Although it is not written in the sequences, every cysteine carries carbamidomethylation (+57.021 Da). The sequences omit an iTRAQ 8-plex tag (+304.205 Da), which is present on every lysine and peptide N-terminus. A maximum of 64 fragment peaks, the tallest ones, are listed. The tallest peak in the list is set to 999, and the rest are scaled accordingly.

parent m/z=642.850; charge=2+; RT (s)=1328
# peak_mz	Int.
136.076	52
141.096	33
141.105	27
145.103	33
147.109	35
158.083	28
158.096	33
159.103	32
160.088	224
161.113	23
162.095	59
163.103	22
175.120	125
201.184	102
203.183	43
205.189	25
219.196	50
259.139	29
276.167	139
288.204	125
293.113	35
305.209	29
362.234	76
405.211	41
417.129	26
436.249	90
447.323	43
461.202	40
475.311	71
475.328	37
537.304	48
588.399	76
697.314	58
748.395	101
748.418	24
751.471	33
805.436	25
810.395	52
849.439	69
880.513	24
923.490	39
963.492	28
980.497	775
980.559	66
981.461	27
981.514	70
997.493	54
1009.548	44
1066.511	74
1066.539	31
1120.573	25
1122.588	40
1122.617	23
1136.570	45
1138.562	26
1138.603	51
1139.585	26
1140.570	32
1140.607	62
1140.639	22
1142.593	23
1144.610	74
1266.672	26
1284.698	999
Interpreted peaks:
| m/z | ion |
|---|---|
| 276.167 | y2 |
| 175.120 | y1 |
| 362.234 | b1 |
| 588.399 | b3 |
| 475.311 | b2 |
| 697.314 | y5 |
| 810.395 | y6 |
| 136.076 | imm Y |
| 1009.548 | b6 |
| 447.323 | a2 |
| 405.211 | y3 |
| 923.490 | y7 |
| 751.471 | b4 |
| 259.139 | y2-NH3 |
| 880.513 | b5 |
Suggested sequence: GLIYEETR 0.90
Intensity explained: 18%; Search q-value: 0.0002; Observed mass: 1283.685 Da

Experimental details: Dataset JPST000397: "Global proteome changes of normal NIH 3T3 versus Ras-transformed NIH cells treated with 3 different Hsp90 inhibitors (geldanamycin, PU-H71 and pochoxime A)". The sample was taken from Mus musculus. Protease for the digest: trypsin. Analysis was carried out on TripleTOF 5600.